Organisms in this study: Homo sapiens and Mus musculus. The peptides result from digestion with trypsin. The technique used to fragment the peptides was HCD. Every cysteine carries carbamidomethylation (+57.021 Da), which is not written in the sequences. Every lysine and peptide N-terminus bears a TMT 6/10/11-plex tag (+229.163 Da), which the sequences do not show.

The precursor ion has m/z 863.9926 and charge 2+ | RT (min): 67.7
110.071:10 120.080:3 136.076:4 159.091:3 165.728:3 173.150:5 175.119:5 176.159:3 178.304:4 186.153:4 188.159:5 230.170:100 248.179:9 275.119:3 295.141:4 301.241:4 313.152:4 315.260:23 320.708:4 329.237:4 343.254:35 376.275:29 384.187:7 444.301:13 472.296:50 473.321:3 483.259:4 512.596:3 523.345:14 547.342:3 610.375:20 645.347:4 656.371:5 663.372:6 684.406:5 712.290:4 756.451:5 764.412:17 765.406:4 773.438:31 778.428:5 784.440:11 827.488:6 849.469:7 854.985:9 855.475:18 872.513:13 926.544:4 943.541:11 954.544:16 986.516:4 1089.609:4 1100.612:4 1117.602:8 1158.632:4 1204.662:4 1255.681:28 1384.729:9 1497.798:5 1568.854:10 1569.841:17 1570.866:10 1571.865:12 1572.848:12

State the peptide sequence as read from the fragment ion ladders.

The precursor appears at m/z 863.9926 with charge 2+; its neutral mass is 1725.971 Da.

Series: y; read from: C-terminus; start: water plus a proton (19.018):
y1 376.275: +357.257 = K(+229.16)
y2 523.345: +147.070 = F
y3 610.375: +87.030 = S
y4 773.438: +163.063 = Y
y5 872.513: +99.075 = V
y6 943.541: +71.028 = A
y8 1158.632: +215.091 = a gap that may be N + T, or Q + S (this step gives no order)
y9 1255.681: +97.049 = P
y10 1384.729: +129.048 = E
Beyond the last y ion, up to the whole peptide (MH+): 342.25 = L/I with the terminal +229.16

b series, read from the N-terminus, beginning at a proton (1.007):
b1 343.254: +342.247 = L/I with the terminal +229.16
b2 472.296: +129.042 = E
b? 784.440: +312.144 = a gap, left open
b? 855.475: +71.035 = A
b? 954.544: +99.069 = V
b? 1117.602: +163.058 = Y
From the last b ion up to MH+ less water: 591.37 = a gap, left open

Partial sequence: LEP[gap 215.091]AVYSFK. L stands for leucine or isoleucine, which have the same mass.

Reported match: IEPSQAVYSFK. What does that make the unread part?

215.091 = SQ (calculated 215.091)
Peptide mass: 1725.971 Da (calculated).

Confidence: confident, 99%
Assigned peaks:
376.28 → y1+
523.35 → y2+
610.38 → y3+
773.44 → y4+
872.51 → y5+
943.54 → y6+
1158.63 → y8+
1255.68 → y9+
1384.73 → y10+
343.25 → b1+
472.30 → b2+
784.44 → b5+
855.48 → b6+
954.54 → b7+
1117.60 → b8+
315.26 → a1+
444.30 → a2+
926.54 → a7+
1089.61 → a8+
854.99 → precursor-H2O++
295.14 → int PSQ-H2O
313.15 → int PSQ
384.19 → int PSQA
483.26 → int PSQAV
120.08 → immonium F
136.08 → immonium Y
230.17 → intact tag